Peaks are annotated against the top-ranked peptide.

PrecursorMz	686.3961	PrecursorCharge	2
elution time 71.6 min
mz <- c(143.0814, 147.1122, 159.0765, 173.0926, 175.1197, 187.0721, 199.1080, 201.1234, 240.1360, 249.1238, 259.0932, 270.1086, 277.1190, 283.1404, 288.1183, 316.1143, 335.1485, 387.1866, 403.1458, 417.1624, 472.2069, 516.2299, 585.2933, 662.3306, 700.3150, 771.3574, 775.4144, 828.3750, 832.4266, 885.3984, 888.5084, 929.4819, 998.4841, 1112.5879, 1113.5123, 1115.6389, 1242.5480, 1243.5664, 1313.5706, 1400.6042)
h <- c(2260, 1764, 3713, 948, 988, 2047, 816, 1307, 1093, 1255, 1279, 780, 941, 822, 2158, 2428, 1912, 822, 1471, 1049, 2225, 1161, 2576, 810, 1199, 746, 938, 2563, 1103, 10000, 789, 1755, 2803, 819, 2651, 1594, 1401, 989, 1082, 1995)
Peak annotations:
ion	m/z
y1	147.1122
y6	662.3306
y7	775.4144
y8	888.5084
y10	1115.6389
b10	1112.5879
b2-NH3	240.1360
ID: KQNLILSDEAIK (90%)
Molecular formula: C60H106N16O20
Calculated mass: 1370.7769 Da
Share of listed intensity explained: 11%
Cleavages seen: 6 of 11
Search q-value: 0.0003
Precursor neutral mass: 1370.778 Da
Likely also present: AATGEEVSAEDLGGADLHC(+57.02)R/3 at m/z 686.65, with b2 143.0814, y1 175.1197, y2 335.1485, y3 472.2069, y4 585.2933, y5 700.3150, y6 771.3574, y7 828.3750, y8 885.3984, y9 998.4841, y10 1113.5123, y11 1242.5480

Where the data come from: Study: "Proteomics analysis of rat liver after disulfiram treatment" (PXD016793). The sample material stems from Rattus norvegicus. The sample: strain: Sprague-Dawley; material: liver; treatment: disulfiram; dose: 100 mg/kg body weight; medium: standard diet; time: 12 weeks. Digestion protease: trypsin. The mass spectrometer used was Q Exactive, with HCD as the fragmentation method.